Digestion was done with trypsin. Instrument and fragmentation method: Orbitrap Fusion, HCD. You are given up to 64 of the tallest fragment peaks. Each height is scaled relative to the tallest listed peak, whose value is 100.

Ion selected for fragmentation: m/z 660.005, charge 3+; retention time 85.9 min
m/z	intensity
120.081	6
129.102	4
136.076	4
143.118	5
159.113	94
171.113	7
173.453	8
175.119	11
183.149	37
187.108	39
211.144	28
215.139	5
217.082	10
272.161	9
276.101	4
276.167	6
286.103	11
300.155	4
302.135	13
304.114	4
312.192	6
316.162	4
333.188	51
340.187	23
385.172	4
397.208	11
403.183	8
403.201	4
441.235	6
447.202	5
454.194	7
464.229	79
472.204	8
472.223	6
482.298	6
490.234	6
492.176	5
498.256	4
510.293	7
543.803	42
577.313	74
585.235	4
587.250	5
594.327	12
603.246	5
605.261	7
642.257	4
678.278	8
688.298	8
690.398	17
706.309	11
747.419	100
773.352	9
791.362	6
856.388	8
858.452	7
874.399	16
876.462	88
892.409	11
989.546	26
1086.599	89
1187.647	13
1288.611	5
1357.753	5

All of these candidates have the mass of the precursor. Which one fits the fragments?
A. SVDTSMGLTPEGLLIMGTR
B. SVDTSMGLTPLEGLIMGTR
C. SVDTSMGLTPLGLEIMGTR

B - SVDTSMGLTPLEGLIMGTR. Tally of matched b and y ions: 19 for A, 21 for B and 18 for C.

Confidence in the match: 99%
Assigned peaks: y1 175.119, y2 276.167, y3 333.188, y4 464.229, y5 577.313, y6 690.398, y7 747.419, y8 876.462, y9 989.546, y10 1086.599, y10++ 543.803, y11 1187.647, y11++ 594.327, y13 1357.753, b2 187.108, b3 302.135, b4 403.183, b7 678.278, b8 791.362, b9 892.409, b13 1288.611, y3-NH3 316.162, y4-NH3 447.202, y8-H2O 858.452, b4-H2O 385.172, b5-H2O 472.204, b6-H2O 603.246, b8-H2O 773.352, b9-H2O 874.399, a2 159.113, internal GL-CO 143.118, internal GL 171.113, internal PL-CO 183.149, internal PL 211.144, internal LT 215.139, internal DT 217.082, internal GLT 272.161, internal SMG 276.101, internal DTS-H2O 286.103, internal LEG 300.155, internal DTS 304.114, internal LTP 312.192, internal PLE 340.187, internal PLEG 397.208, internal MGLT 403.201, internal TPLE 441.235, internal PLEGL 510.293